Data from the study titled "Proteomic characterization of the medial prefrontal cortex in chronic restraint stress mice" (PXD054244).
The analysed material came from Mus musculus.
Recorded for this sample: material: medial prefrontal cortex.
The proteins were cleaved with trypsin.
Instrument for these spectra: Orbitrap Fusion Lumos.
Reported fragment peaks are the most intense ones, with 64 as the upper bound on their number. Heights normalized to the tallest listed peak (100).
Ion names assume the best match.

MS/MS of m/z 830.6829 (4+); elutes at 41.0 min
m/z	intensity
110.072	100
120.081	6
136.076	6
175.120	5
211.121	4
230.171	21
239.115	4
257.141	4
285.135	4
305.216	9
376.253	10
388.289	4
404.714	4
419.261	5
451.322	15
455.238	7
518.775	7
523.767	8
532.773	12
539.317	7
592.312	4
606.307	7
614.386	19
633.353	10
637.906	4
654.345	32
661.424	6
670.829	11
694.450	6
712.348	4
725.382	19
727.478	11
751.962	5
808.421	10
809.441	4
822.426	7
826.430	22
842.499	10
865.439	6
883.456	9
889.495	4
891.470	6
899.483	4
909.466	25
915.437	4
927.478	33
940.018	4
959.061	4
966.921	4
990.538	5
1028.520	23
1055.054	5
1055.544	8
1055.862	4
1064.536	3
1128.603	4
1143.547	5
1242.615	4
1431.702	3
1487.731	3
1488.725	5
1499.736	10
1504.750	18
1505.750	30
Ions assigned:
451.322,y1
614.386,y2
842.499,y4
637.906,y5++
694.450,y6++
751.962,y7++
889.495,y9++
940.018,y10++
990.538,y11++
1055.054,y12++
1128.603,y13++
376.253,b1
539.317,b2
654.345,b3
725.382,b4
826.430,b5
927.478,b6
1064.536,b7
532.773,b7++
606.307,b8++
670.829,b9++
966.921,b14++
808.421,b5-H2O
909.466,b6-H2O
523.767,b7-H2O++
712.348,b10-H2O++
899.483,a6
211.121,int(TH-CO)
239.115,int(TH)
257.141,int(HF-CO)
285.135,int(HF)
661.424,int(DIK[TMTpro])
110.072,imm(H)
120.081,imm(F)
136.076,imm(Y)
305.216,intact tag
Possible sequences:
* [TMTpro]-AYDATTHFETTC[Carbamidomethyl]DDIK[TMTpro]DIYK[TMTpro], 99%
Modified residues: a TMTpro tag on the N-terminus, carbamidomethylation on C12, a TMTpro tag on K16 and a TMTpro tag on K20
Elemental formula: C129[13C]21H230N28[15N]6O47S
Calculated mass: 3318.6900 Da
Precursor error: +3.8 ppm
Explained intensity: 65%
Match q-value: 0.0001
Taxon: Mus musculus
Precursor neutral mass: 3318.702 Da
Further peaks fit a co-eluting peptide: [TMTpro]-NVDLSTFYQNR [z=2] - y1 175.120, b3 633.353, y7 915.437, y8 1028.520, y9 1143.547, y10 1242.615